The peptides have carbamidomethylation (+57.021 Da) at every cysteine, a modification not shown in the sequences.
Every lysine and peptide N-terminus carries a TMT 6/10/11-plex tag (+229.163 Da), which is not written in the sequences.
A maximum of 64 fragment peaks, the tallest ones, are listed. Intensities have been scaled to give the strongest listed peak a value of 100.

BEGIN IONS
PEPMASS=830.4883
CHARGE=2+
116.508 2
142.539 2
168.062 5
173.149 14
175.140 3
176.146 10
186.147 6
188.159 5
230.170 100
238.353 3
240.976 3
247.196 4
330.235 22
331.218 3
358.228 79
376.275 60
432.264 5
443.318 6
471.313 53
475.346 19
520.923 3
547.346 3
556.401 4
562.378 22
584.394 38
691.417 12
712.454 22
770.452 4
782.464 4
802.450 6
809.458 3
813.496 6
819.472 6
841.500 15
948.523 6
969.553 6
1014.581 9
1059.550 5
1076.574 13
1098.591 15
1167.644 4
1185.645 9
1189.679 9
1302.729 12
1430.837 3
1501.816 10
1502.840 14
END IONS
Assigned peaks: intact tag (230.170), a1 (330.235), b1 (358.228), y1 (376.275), a2 (443.318), b2 (471.313), y2 (475.346), a3 (556.401), y3 (562.378), b3 (584.394), y4 (691.417), b4 (712.454), y5-NH3 (802.450), a5 (813.496), y5 (819.472), b5 (841.500), y6 (948.523), b6 (969.553), y7-NH3 (1059.550), y7 (1076.574), b7 (1098.591), b8-H2O (1167.644), b8 (1185.645), y8 (1189.679), y9 (1302.729)
Call: QLLQEQESVK, probability 99%
PTMs: only the fixed ones | Chemical formula: C67[13C]8H128N16[15N]2O23 | Calculated monoisotopic mass: 1658.9609 Da | Precursor error: +0.7 ppm | Bonds covered: 9 of 9 | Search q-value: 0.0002 | Protein match: Desmoplakin (DSP, P15924) | Protein positions: 1667-1676 | Precursor neutral mass: 1658.962 Da | Order not fixed by the main ion series: none

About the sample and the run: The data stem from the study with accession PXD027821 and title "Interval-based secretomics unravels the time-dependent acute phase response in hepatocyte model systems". The sample was prepared from Homo sapiens. The sample: material: secretome (cell culture supernatant). Enzyme: trypsin. Recorded on Q Exactive.